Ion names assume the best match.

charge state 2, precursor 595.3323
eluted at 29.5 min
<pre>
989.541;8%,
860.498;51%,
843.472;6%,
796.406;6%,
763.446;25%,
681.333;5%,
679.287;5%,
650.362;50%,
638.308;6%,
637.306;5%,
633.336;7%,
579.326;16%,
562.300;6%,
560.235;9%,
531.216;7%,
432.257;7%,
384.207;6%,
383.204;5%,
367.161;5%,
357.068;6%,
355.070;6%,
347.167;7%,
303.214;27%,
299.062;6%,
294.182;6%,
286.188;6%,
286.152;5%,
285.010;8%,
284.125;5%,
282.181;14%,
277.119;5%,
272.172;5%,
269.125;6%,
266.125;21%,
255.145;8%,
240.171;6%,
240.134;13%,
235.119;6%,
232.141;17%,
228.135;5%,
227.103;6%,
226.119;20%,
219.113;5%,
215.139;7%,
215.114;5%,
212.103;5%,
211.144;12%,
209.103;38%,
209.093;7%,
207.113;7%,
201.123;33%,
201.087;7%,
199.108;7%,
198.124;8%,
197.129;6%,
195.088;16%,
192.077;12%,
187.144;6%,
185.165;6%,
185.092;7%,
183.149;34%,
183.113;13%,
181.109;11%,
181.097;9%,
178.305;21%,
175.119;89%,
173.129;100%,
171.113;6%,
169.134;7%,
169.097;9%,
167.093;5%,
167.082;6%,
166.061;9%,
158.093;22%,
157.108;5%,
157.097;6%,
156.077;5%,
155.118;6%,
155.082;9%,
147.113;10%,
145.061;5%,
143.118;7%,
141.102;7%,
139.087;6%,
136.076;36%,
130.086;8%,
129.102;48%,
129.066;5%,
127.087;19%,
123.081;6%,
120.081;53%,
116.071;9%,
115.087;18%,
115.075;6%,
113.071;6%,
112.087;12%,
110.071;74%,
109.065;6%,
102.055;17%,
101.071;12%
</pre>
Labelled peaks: 102.06 [Imm-E]; 112.09 [Imm-R-NH3]; 120.08 [Imm-F]; 157.11 [y1-H2O]; 158.09 [y1-NH3]; 173.13 [a2]; 175.12 [y1]; 183.11 [b2-H2O]; 201.12 [b2]; 282.18 [int(PIA)]; 286.19 [y2-NH3]; 303.21 [y2]; 432.26 [y3]; 562.30 [y4-NH3]; 579.33 [y4]; 633.34 [y5-NH3]; 650.36 [y5]; 763.45 [y6]; 843.47 [y7-NH3]; 860.50 [y7]; 989.54 [y8]
Candidate sequences: {"SLEPIAFEKR": "high"}
Modified residues: none
Chemical formula: C54H88N14O16
Precursor neutral mass: 1188.650 Da
Order taken from the database: S1-L2

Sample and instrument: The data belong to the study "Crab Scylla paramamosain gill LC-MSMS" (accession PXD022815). The sample originates from Scylla paramamosain. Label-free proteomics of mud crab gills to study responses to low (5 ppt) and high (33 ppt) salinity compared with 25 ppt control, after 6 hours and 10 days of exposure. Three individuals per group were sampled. Cleaved with trypsin. Acquired on Orbitrap Fusion Lumos with HCD.